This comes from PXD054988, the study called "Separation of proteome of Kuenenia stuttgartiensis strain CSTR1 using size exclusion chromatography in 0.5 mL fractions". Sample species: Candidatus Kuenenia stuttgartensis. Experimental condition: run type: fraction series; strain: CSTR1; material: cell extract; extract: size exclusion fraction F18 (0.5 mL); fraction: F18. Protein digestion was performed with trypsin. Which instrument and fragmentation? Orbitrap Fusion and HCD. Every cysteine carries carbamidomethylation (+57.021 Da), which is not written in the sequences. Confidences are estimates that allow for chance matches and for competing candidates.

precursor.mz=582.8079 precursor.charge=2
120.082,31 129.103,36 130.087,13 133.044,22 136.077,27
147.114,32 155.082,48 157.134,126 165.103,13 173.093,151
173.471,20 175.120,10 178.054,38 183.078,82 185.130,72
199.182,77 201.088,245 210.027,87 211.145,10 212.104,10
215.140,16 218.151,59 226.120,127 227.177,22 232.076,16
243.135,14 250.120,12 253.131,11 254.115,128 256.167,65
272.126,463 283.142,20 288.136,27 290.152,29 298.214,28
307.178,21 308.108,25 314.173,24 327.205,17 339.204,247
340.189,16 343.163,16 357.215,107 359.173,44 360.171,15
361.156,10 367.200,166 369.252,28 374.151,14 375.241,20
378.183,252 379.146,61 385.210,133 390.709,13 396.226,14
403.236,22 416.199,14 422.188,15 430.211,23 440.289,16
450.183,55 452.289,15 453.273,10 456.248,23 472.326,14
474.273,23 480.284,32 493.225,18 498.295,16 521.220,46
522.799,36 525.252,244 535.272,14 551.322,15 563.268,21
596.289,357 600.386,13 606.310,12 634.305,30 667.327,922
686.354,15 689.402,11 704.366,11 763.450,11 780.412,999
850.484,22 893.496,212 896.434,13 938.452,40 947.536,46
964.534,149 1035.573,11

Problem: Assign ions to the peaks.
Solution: 120.082 F immonium; 129.103 y1-H2O; 130.087 y1-NH3; 133.044 C(cam) immonium; 147.114 y1; 157.134 internal AI-CO; 173.093 a2; 183.078 b2-H2O; 185.130 internal AI; 199.182 internal II-CO; 201.088 b2; 218.151 y2; 227.177 internal II; 232.076 internal CA; 254.115 b3-H2O; 256.167 internal AAI; 272.126 b3; 290.152 internal AAF; 298.214 internal AII; 308.108 internal FC; 357.215 a4; 360.171 y3-H2O; 361.156 y3-NH3; 367.200 b4-H2O; 369.252 internal AAII; 378.183 y3; 379.146 internal AFC; 385.210 b4; 390.709 y7 2+; 403.236 internal IAAF; 450.183 internal AAFC; 480.284 b5-H2O; 498.295 b5; 525.252 y4; 551.322 b6-H2O; 596.289 y5; 667.327 y6; 780.412 y7; 893.496 y8; 964.534 y9; 1035.573 y10

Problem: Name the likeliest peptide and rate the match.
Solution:
1. EAAIIAAFCAK, almost certain, 99%

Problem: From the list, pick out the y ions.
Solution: y1, y2, y3, y4, y5, y6, y7, y8, y9 and y10.

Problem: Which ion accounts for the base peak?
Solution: What appears at m/z 780.412 is y7, namely the last 7 residues (IAAFCAK), charge 1+.

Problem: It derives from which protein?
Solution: L-2-amino-thiazoline-4-carboxylic acid hydrolase (kuste2771, Q1Q0K5, Kuenenia stuttgartiensis), residues 90 to 100 (shared; other genes: 2).

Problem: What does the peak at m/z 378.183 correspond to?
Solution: The annotation at m/z 378.183 is y3, which stands for the last 3 residues (CAK), charge 1+.